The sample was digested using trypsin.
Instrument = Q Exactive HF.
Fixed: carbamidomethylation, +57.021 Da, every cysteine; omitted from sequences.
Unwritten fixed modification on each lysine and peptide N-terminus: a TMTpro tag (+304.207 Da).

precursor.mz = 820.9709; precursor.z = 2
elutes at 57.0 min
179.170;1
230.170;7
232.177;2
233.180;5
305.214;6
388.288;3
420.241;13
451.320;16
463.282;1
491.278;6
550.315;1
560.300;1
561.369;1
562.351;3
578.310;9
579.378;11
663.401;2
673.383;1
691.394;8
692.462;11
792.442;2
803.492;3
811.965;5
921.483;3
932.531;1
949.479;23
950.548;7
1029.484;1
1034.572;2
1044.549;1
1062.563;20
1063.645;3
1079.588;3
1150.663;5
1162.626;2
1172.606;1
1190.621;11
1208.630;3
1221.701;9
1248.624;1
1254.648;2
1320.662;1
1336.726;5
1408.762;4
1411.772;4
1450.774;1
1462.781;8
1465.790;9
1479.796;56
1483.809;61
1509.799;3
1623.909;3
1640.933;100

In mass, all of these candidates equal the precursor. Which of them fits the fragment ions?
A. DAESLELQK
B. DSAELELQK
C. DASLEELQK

DASLEELQK, listed as C.

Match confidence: 0.99
Peak annotations: 305.214 is intact tag | 420.241 is b1 | 451.320 is y1 | 463.282 is a2 | 491.278 is b2 | 550.315 is a3 | 560.300 is b3-H2O | 561.369 is y2-H2O | 562.351 is y2-NH3 | 578.310 is b3 | 579.378 is y2 | 663.401 is a4 | 673.383 is b4-H2O | 691.394 is b4 | 692.462 is y3 | 803.492 is y4-H2O | 811.965 is p-H2O++ | 921.483 is a6 | 932.531 is y5-H2O | 949.479 is b6 | 950.548 is y5 | 1034.572 is a7 | 1044.549 is b7-H2O | 1062.563 is b7 | 1150.663 is y7 | 1162.626 is a8 | 1172.606 is b8-H2O | 1190.621 is b8 | 1221.701 is y8 | 1640.933 is p